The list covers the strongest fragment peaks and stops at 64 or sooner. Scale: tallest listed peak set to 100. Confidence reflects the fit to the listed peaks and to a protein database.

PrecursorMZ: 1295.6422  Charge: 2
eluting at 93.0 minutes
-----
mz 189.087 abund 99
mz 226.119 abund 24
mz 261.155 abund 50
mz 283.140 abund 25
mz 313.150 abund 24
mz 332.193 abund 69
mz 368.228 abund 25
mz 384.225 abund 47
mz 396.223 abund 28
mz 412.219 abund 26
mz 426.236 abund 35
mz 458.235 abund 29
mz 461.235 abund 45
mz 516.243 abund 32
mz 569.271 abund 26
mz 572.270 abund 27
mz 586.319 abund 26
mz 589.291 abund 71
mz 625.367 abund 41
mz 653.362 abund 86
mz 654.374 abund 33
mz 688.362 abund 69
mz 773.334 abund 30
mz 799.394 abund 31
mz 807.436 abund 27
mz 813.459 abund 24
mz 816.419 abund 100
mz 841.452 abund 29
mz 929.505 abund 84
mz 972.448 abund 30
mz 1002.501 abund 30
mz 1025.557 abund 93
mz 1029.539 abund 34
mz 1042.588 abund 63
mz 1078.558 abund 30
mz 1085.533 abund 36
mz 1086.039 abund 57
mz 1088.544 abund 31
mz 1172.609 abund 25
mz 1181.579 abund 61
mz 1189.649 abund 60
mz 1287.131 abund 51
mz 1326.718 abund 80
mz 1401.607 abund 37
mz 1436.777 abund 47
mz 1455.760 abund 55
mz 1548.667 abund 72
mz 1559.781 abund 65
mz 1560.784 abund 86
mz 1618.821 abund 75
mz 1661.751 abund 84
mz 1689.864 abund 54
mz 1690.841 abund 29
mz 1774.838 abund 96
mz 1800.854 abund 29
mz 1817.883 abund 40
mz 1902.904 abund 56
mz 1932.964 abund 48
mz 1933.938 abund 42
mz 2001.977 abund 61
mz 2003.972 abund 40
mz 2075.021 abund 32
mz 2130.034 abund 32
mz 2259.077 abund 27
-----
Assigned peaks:
y2	261.155
y3	332.193
y4	461.235
b4	516.243
b5-H2O	569.271
y5-NH3	572.270
y5	589.291
y6	688.362
b7	773.334
y7-NH3	799.394
y7	816.419
y8	929.505
b9	972.448
y17^2	1002.501
y9-NH3	1025.557
y9	1042.588
y19^2	1088.544
y20^2	1181.579
y10	1189.649
parent-NH3^2	1287.131
y11	1326.718
b12	1401.607
y12	1455.760
b13	1548.667
y13	1618.821
b14	1661.751
y14	1689.864
b15	1774.838
b16	1902.904
y16	1932.964
b17	2001.977
y17	2003.972
y18	2075.021
b18	2130.034
b19	2259.077
First choice: LN(+0.98)WTAADQAYEHFIIQVQEANK, fairly confident, 90%
Elemental formula: C117H172N30O37 | Matched intensity: 62% | Protein: Tenascin (TNC, P24821) | Protein positions: 1092-1113 | Species: Homo sapiens | Order not fixed by the main ion series: L1-N2, N21-K22

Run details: Sample source (organism): Homo sapiens. Frozen tissue, N-glycan release, ethanol protein precipitation; urea denaturation, DTT/IAA, Lys-C/trypsin digestion, C18 desalting; nanoAcquity UHPLC with Q Exactive Plus, data-dependent acquisition (top 15), label-free, technical triplicates. Sample conditions: material: lung tissue; clinical group: lung adenocarcinoma tumor; method: nanoLC-MS/MS, Q Exactive Plus, data-dependent, label-free. Protein cleavage by trypsin. Spectra were acquired by HCD fragmentation.